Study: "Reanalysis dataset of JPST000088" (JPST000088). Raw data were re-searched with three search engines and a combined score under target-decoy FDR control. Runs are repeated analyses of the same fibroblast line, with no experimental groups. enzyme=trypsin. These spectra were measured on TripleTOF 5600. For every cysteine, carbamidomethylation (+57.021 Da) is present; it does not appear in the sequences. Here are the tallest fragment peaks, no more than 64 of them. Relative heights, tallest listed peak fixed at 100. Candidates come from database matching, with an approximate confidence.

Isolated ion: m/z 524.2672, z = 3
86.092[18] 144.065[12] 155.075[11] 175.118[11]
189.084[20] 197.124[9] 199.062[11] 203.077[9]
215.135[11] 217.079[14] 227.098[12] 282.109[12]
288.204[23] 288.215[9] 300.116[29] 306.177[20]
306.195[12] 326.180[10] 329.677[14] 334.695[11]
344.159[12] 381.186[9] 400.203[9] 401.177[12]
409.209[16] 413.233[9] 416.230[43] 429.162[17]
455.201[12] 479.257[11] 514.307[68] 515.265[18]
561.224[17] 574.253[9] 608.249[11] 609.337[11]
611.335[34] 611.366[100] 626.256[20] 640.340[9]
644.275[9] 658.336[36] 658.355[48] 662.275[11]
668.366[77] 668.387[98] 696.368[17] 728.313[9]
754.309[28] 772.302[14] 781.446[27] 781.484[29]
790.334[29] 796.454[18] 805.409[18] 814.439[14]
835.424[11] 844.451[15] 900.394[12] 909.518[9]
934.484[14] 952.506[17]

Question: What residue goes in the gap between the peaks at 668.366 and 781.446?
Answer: Spacing 113.080 -> leucine or isoleucine (L/I), residue mass 113.084.

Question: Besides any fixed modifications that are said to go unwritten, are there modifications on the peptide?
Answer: The answer is no.

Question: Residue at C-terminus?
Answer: Arginine, i.e. R.

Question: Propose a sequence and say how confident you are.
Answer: DTTEGGTQIGPPEIR (99%)

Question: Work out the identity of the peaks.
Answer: 668.366 y6, 514.307 y4, 300.116 b3-H2O, 790.334 b8, 781.446 y7, 288.204 y2, 306.177 y5 2+, 189.084 a2, 429.162 b4-H2O, 561.224 b6, 217.079 b2, 772.302 b8-H2O, 344.159 int. GGTQ, 175.118 y1, 334.695 y6 2+, 662.275 b7, 326.180 y6-NH3 2+, 909.518 y8

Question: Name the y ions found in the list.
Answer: y1, y2, y4, y5, y6, y7 and y8.

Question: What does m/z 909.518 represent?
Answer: For m/z 909.518, the assignment is y8: the last 8 residues (QIGPPEIR), charge 1+.

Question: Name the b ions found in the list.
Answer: b2, b6, b7 and b8.

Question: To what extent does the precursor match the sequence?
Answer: Error +10.4 ppm vs. calculated m/z 524.2618.